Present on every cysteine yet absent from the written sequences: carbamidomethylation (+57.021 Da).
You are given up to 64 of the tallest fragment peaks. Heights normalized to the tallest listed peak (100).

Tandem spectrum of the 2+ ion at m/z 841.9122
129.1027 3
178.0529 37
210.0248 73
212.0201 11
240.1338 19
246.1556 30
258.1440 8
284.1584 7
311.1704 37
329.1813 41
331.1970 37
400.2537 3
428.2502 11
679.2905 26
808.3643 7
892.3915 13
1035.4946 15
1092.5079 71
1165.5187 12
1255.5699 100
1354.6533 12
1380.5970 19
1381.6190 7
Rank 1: GVTAVYGGGLCTVSDAR
How sure: strong, 90%
Mods: only the fixed ones; Chemical formula: C70H115N21O25S; Monoisotopic mass: 1681.8094 Da; Mass error: +0.3 ppm; Cleavages seen: 7 of 16; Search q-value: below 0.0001; Stretches of unproven order: G1-T3, G7-L10, T12-D15, A16-R17
Peaks accounted for:
246.1556 y2
808.3643 y7
1092.5079 y11
1255.5699 y12
258.1440 b3
329.1813 b4
428.2502 b5
1035.4946 b11
240.1338 b3-H2O
311.1704 b4-H2O
129.1027 a2
400.2537 a5
Likely co-fragmented peptide: STLGGTCLNVGCMPSK, 2+, precursor 841.39. Ions: y3 331.1970, y6 679.2905, y10 1165.5187, y13 1380.5970

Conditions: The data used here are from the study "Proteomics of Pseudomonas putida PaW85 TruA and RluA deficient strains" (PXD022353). Source species: Pseudomonas putida KT2440. Experimental condition: strain: PaW85 (KT2440 isogenic); material: whole cells; genotype: wild type; medium: M9 glucose + casamino acids; time: mid-log phase. Enzyme: trypsin. MS instrument: LTQ Orbitrap XL.